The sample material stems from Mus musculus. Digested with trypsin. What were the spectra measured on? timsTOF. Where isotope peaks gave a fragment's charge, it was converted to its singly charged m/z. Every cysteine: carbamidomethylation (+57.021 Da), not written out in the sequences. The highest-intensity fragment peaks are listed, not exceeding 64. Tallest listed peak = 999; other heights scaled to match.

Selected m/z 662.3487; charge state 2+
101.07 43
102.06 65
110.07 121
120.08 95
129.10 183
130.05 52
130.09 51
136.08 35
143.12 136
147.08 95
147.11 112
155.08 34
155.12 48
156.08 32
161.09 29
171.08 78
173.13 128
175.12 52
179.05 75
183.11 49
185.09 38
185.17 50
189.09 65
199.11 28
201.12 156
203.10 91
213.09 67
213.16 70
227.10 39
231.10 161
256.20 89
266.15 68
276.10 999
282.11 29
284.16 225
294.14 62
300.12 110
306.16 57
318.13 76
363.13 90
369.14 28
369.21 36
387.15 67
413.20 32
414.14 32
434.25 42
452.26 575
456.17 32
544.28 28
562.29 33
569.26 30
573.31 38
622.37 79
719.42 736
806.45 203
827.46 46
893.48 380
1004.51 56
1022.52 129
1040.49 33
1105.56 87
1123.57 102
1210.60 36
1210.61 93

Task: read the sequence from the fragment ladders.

In neutral form, the 2+ precursor at m/z 662.3487 has a mass of 1322.683 Da.

The y series goes from the C-terminus, and its starting value is water plus a proton (19.018):
y1 147.11: +128.09 = K
y? 452.26: +305.15 = an unresolved gap
y? 622.37: +170.11 = possibly A + V, or G + L/I (order not shown)
y? 719.42: +97.05 = P
y? 806.45: +87.03 = S
y? 893.48: +87.03 = S
y? 1022.52: +129.04 = E
y? 1123.57: +101.05 = T
y? 1210.61: +87.04 = S
Intact peptide (MH+) less the final y ion: 113.08 = L/I

These steps get as far as LSTESSP[170.11 Da][305.15 Da]K, leaving the gaps open. Any L could be I.

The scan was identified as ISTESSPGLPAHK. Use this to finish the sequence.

170.11 Da is GL, whose residues add up to 170.106.
305.15 Da is PAH, whose residues add up to 305.149.
Total: 1322.683 Da calculated, 1322.683 Da from the precursor.

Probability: 99%
Peak identities: y1 at 147.11, y4 at 452.26, y6 at 622.37, y7 at 719.42, y8 at 806.45, y9 at 893.48, y10 at 1022.52, y11 at 1123.57, y11(2+) at 562.29, y12 at 1210.61, b2 at 201.12, y1-18 at 129.10, y1-17 at 130.09, y4-18 at 434.25, y10-18 at 1004.51, y11-18 at 1105.56, b2-18 at 183.11, b3-18 at 284.16, b4-18 at 413.20, a2 at 173.13, internal PG at 155.08, internal ST-28 at 161.09, internal ST-18 at 171.08, internal SP at 185.09, internal ST at 189.09, internal TE-28 at 203.10, internal TE-18 at 213.09, internal TE at 231.10, internal STE-18 at 300.12, internal PAH at 306.16, internal STE at 318.13, internal PGLPAH at 573.31, Imm-E at 102.06, Imm-H at 110.07